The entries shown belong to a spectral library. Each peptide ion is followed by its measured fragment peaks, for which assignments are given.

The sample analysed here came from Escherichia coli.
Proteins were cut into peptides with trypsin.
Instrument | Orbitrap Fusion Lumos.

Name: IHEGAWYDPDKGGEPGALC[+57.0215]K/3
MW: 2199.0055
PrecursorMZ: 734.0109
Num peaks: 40
129.102 55 y1-H2O
130.086 22 y1-NH3
136.076 83 Imm-Y
147.113 28 y1
159.092 100 Imm-W
166.061 40
217.082 22
223.155 25 a2
226.118 38 internal PGA
234.124 34
244.165 36
245.077 26
251.150 83 b2
267.109 25 internal HE
307.143 70 y2
380.192 29 b3
508.251 34 b5
508.764 23 y10^2+
581.305 24
614.803 48 y12^2+
645.340 82 y6
694.331 25 b6
696.649 40
702.345 77
706.317 40
723.342 26
728.357 36
742.421 36
809.380 22
823.432 25
857.928 28
859.338 25
881.413 35
888.423 38 y9
893.445 30
906.489 31
910.919 23 y17^2+
972.420 30 b8
975.439 32 y18^2+
1228.602 35 y12
How sure: near certain, 99%

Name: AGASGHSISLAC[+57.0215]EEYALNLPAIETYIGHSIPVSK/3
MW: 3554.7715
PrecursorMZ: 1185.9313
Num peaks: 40
136.076 14 Imm-Y
228.134 10 internal LN
234.144 16 y2
315.166 11
419.123 10 internal C[+57.0215]EE
430.266 69 y4
481.215 10 b6
549.279 10
568.248 14 b7
621.283 12 b13^2+
663.321 10 b8-H2O
681.332 16 b8
685.804 32 b14^2+
753.339 10
753.400 10
767.336 24 b15^2+
793.848 11 b16-H2O^2+
802.855 23 b16^2+
806.441 37 y15^2+
824.465 30 y8
916.918 12
937.542 15 y9
952.482 23 b11
972.960 32 b19^2+
1164.604 18
1182.613 18
1201.660 20 y11
1226.962 11
1261.633 10
1330.697 21 y12
1370.603 26 b14
1443.784 10 y13
1533.663 11 b15
1564.262 10
1604.698 16 b16
1611.874 100 y15
1717.789 12 b17
1831.833 10 b18
1840.003 11
1945.914 17
How sure: near certain, 99%